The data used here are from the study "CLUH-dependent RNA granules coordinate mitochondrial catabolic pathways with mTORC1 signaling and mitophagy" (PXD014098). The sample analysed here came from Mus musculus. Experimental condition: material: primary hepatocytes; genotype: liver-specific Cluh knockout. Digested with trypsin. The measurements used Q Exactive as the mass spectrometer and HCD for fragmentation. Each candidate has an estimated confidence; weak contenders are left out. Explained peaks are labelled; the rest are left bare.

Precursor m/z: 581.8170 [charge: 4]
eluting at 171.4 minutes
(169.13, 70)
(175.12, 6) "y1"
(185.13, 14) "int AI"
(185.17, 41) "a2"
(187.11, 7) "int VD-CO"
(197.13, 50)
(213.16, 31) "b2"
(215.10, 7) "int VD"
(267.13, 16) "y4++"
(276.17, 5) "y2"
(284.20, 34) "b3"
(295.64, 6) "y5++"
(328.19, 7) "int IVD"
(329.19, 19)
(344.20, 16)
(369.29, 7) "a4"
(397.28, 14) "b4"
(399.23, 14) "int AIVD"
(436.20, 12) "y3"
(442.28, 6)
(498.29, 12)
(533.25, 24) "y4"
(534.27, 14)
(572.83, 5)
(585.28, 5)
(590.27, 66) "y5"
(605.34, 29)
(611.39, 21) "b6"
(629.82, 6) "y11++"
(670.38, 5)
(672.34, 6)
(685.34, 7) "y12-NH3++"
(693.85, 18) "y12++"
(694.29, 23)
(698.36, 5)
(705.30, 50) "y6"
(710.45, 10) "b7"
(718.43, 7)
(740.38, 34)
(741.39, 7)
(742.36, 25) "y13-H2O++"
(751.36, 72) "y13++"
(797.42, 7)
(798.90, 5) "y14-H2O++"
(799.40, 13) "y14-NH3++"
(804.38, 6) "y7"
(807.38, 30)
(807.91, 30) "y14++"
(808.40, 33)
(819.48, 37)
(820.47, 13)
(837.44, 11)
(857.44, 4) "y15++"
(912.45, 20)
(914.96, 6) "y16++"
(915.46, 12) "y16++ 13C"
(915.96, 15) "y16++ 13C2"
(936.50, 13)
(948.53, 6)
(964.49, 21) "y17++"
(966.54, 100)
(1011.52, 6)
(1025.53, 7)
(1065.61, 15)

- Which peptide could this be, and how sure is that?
  LVAIVDVIDQNRALVDGPC(cam)TR, confident, 99%

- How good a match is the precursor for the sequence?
  We calculate m/z 581.8152, so the error is +3.0 ppm.